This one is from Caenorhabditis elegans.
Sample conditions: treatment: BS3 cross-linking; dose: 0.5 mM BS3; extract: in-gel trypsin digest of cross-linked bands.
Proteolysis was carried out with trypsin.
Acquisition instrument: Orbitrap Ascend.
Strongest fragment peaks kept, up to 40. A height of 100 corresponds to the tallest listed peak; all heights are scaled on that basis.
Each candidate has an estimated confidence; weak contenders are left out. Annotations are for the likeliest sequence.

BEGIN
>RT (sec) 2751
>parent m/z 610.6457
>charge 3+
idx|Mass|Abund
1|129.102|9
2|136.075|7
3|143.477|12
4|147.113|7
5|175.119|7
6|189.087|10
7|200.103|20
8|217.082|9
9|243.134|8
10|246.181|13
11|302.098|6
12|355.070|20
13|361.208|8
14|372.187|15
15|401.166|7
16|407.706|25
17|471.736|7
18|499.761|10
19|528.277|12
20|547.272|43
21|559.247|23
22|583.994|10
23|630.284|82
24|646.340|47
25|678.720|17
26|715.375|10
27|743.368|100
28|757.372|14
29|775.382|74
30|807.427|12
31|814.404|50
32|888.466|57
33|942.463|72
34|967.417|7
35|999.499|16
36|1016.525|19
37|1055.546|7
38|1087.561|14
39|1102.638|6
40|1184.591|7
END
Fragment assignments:
y1	147.11
y2	246.18
y3	361.21
y5	547.27
y6	646.34
y7	775.38
y8	888.47
y9	1016.53
y10	1087.56
b5	559.25
b6	630.28
b7	743.37
b7++	372.19
b8	814.40
b8++	407.71
b9	942.46
b9++	471.74
b10	1055.55
b10++	528.28
b11	1184.59
y1-H2O	129.10
y7-H2O	757.37
y9-NH3	999.50
y9-H2O++	499.76
a7	715.38
SE-CO internal	189.09
AQ internal	200.10
SE internal	217.08
LE internal	243.13
GED internal	302.10
VGED internal	401.17
Sequences that fit: {"RSEADALAQLEVGEDVK": "very strong"}
Modifications: none
Molecular formula: C76H128N22O30
Monoisotopic mass: 1828.9167 Da
Intensity explained: 89%
From protein: Chromosome condensation protein dpy-27 (dpy-27, P48996)
Residues: 964-980
Species: Caenorhabditis elegans
Neutral mass: 1828.915 Da